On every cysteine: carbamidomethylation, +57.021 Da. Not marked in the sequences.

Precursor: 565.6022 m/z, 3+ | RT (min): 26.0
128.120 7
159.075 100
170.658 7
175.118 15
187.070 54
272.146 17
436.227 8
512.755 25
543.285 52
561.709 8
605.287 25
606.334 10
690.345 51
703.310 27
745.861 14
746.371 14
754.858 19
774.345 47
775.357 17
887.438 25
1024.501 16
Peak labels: 159.075 [a2], 175.118 [y1], 187.070 [b2], 272.146 [y5++], 436.227 [LGQH internal], 512.755 [y9++], 543.285 [y5], 605.287 [y11++], 690.345 [y13++], 703.310 [y6], 745.861 [y14-H2O++], 754.858 [y14++], 774.345 [y7], 887.438 [y8], 1024.501 [y9]
Candidate: DAEGLGQHLACPGVDR, probability 99%
PTMs: only the fixed ones
Calculated mass: 1693.7842 Da
Error: +0.3 ppm
Bond coverage: 9 of 15
Precursor neutral mass: 1693.785 Da

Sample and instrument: Proteins were cut into peptides with trypsin. For these measurements the instrument was Orbitrap Exploris 480 and fragmentation was done by HCD.